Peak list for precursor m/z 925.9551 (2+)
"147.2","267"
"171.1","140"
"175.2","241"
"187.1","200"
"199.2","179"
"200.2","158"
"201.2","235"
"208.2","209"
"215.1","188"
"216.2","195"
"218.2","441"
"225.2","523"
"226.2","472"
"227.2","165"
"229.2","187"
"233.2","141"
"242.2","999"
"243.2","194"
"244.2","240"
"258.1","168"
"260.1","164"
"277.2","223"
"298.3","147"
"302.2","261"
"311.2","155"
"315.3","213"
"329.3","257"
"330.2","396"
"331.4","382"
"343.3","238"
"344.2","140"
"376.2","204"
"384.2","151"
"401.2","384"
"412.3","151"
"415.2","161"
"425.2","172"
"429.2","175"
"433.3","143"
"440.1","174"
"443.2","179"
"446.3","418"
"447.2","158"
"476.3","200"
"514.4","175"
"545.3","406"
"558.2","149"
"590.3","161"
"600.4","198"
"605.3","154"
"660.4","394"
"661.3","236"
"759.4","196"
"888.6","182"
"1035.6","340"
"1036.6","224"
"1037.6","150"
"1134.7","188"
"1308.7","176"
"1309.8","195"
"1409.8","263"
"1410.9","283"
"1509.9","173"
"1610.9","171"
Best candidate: LQSSDGEVFEVDVDIAK - 0.99
Modifications: none
Intensity explained: 38%
Bonds covered: 11 of 16
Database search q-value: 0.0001
Source protein: S-phase kinase-associated protein 1 (LOC409234, A0A7M7R582)
Fragment matches: 147.2 [y1] | 218.2 [y2] | 446.3 [y4] | 545.3 [y5] | 660.4 [y6] | 759.4 [y7] | 888.6 [y8] | 1035.6 [y9] | 1134.7 [y10] | 242.2 [b2] | 329.3 [b3] | 201.2 [y2-NH3] | 429.2 [y4-NH3] | 225.2 [b2-NH3] | 311.2 [b3-H2O] | 514.4 [b5-NH3] | 447.2 [y4+i] | 1036.6 [y9+i]

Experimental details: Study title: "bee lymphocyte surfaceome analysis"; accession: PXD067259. Source organism: Apis mellifera. The sample: material: hemocytes; extract: cell-surface tryptic shaving peptides. The proteins were cleaved with trypsin. Mass spectrometer: Orbitrap Exploris 240. Fragmentation method: HCD. Fragment m/z values are accurate only to about 0.5.